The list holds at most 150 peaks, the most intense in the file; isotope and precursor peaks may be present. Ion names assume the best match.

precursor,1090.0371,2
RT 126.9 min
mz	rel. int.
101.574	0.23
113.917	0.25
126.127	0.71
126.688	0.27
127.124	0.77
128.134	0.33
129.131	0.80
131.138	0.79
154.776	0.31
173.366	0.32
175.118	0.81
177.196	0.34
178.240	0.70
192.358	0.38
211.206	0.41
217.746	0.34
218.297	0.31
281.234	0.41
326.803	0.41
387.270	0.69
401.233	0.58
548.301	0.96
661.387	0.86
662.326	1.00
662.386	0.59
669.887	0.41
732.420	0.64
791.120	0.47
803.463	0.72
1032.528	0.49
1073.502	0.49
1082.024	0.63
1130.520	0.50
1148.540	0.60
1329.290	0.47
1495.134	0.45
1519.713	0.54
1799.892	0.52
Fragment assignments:
y1: 175.118
y3: 387.270
y5: 662.326
b2: 401.233
b3: 548.301
b4: 661.387
b5: 732.420
b6: 803.463
b8: 1032.528
y9-NH3: 1130.520
reporter: 126.127
reporter: 127.124
reporter: 128.134
reporter: 129.131
reporter: 131.138
b4 M+1: 662.386
Rank 1: (+229.16)-GNFLAANDQELDC(+57.02)DVLR
Reliability: high, 99%
Modifications: a TMT 6/10/11-plex tag on the N-terminus and carbamidomethylation on C13 | Molecular formula: C89[13C]4H148N25[15N]O32S | Calculated monoisotopic mass: 2178.0578 Da | Precursor mass error: +0.8 ppm | Bond coverage: 9 of 16 | Protein: Serpin domain-containing protein (SERPIND1, A0ABI8AET7) | Taxon: Felis catus | Residues the ladder does not order: G1-N2, N7-D8, Q9-D12, C13-D14, V15-L16

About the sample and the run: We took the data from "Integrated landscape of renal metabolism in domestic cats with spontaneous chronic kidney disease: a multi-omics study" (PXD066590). Species: Felis catus. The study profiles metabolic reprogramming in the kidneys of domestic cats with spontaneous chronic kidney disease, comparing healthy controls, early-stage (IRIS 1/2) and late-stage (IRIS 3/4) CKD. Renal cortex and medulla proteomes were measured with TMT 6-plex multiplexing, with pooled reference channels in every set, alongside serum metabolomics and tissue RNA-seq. Sample details: material: kidney cortex. Proteolysis: trypsin. Acquisition was done on Orbitrap Fusion Lumos.